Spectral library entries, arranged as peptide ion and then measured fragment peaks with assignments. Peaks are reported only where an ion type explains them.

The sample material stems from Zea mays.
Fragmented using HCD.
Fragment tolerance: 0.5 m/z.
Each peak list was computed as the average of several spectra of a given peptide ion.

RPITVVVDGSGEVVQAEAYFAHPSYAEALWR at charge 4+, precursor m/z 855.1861
<peaks>
* 175.15;66 y1
* 333.91;57 b6(2+)
* 383.30;112 b7(2+)
* 440.99;58 b8(2+)
* 469.46;72 b9(2+)
* 539.50;60 a5
* 541.55;53 b11(2+)
* 545.39;125 y4
* 567.49;167 b5
* 568.47;64 b5 iso1
* 606.13;328 b12(2+)
* 615.51;88 y10(2+)
* 638.50;71 a6
* 655.66;106 b13(2+)
* 666.54;409 b6
* 667.57;128 b6 iso1
* 674.51;68 y5
* 724.67;124 y12(2+)
* 737.61;72 a7
* 745.52;66 y6
* 765.58;283 b7
* 766.59;138 b7 iso1
* 804.71;51 b16(2+)
* 806.25;182 y13(2+)
* 841.76;215 y14(2+)
* 880.65;268 b8
* 881.62;137 b8 iso1
* 905.96;128 y15(2+)
* 937.66;135 b9
* 938.64;65 b9 iso1
* 941.82;553 y16(2+)
* 995.62;69 y8
* 1005.86;343 y17(2+)
* 1024.65;149 b10
* 1025.70;83 b10 iso1
* 1055.35;541 y18(2+)
* 1081.69;160 b11
* 1082.69;87 b11 iso1
* 1092.65;1000 y9
* 1093.62;690 y9 iso1
* 1104.94;142 y19(2+)
* 1182.77;57 a12
* 1192.73;59 b12-H2O
* 1210.73;561 b12
* 1211.72;330 b12 iso1
* 1229.71;272 y10
* 1230.72;199 y10 iso1
* 1300.72;140 y11
* 1309.77;183 b13
* 1310.77;123 b13 iso1
* 1408.86;67 b14
* 1409.85;58 b14 iso1
* 1447.82;111 y12
* 1448.82;100 y12 iso1
</peaks>
Match probability: 0.99